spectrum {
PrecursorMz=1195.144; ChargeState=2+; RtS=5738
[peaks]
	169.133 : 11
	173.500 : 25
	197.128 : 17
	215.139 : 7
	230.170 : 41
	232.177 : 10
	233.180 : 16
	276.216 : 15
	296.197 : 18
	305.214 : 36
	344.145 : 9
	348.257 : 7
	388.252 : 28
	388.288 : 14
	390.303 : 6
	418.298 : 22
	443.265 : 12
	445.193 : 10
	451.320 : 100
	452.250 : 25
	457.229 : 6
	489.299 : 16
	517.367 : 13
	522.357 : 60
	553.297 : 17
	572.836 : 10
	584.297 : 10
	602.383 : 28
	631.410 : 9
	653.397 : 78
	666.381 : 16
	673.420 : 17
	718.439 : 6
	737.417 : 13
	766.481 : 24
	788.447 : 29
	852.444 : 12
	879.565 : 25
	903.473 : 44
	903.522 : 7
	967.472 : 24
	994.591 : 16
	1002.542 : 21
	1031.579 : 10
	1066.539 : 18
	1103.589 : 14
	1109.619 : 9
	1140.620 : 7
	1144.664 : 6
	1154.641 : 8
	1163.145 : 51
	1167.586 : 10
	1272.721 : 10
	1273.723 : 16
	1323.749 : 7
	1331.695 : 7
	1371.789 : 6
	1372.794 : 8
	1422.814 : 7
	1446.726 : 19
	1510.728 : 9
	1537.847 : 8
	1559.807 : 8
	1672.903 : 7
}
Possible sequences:
1. [TMTpro]-M[Oxidation]TLADDVTLDDLIMAK[TMTpro]: 0.99
Mods: a TMTpro tag on the N-terminus, oxidation on M1 and a TMTpro tag on K16; Bonds covered: 15 of 15; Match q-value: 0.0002; Protein: 26S proteasome regulatory subunit 4 (Psmc1, P62193); Protein positions: 372-387; Species: Rattus norvegicus; Observed mass: 2388.273 Da
Ion assignments: [(197.128, "int. TL-H2O"), (215.139, "int. TL"), (305.214, "whole tag"), (344.145, "int. LDD"), (445.193, "int. TLDD"), (451.320, "y_1"), (452.250, "b_1"), (457.229, "int. LDDL"), (489.299, "b_2-CH4SO"), (522.357, "y_2"), (553.297, "b_2"), (602.383, "b_3-CH4SO"), (653.397, "y_3"), (666.381, "b_3"), (673.420, "b_4-CH4SO"), (737.417, "b_4"), (766.481, "y_4"), (788.447, "b_5-CH4SO"), (852.444, "b_5"), (879.565, "y_5"), (903.473, "b_6-CH4SO"), (967.472, "b_6"), (994.591, "y_6"), (1002.542, "b_7-CH4SO"), (1066.539, "b_7"), (1103.589, "b_8-CH4SO"), (1109.619, "y_7"), (1163.145, "prec-CH4SO^2+"), (1167.586, "b_8"), (1323.749, "y_9"), (1331.695, "b_10-CH4SO"), (1422.814, "y_10"), (1446.726, "b_11-CH4SO"), (1510.728, "b_11"), (1537.847, "y_11"), (1559.807, "b_12-CH4SO"), (1672.903, "b_13-CH4SO")]

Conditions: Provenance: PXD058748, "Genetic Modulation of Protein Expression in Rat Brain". Source organism: Rattus norvegicus. Sample conditions: material: whole brain. The protease here was trypsin. Acquired on Orbitrap Fusion with HCD.